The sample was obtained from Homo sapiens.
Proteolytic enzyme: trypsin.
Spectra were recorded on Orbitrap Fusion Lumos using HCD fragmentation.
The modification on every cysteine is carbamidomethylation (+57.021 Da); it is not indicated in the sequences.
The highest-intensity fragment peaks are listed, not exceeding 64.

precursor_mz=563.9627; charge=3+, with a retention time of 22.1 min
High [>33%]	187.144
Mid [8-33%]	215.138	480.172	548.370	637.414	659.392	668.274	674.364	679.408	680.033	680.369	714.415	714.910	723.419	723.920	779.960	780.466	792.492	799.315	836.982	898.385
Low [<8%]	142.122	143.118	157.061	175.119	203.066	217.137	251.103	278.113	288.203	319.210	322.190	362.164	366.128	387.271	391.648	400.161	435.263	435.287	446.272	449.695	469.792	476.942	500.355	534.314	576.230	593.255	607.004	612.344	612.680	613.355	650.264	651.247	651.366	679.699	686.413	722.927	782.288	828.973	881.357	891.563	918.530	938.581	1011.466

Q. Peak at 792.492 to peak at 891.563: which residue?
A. Difference 99.071, in line with valine (V) (residue mass 99.068).

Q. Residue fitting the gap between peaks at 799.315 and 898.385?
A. The residue mass of valine (V) is 99.068, which matches the gap of 99.070.

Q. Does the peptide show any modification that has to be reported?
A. Yes. On the peptide: a SILAC label on K15.

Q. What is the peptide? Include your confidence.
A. QHSNSNMVIMLIGNK[Label:2H(4)]
Estimated confidence: 99%
Other possibilities: none

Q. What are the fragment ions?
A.
mz,ion
792.492,y7
679.408,y6
799.315,b7
668.274,b6
548.370,y5
898.385,b8
651.247,b6-NH3
891.563,y8
782.288,b7-NH3
435.287,y4
650.264,b6-H2O
881.357,b8-NH3
1011.466,b9
391.648,b7-NH3++
400.161,b7++
449.695,b8++
612.344,y11++

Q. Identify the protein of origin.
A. Ras-related protein Rab-2A (RAB2A, P61019), residues 106 to 120.

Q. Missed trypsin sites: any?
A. No missed cleavages.

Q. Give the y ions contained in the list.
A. y4, y5, y6, y7, y8 and y11.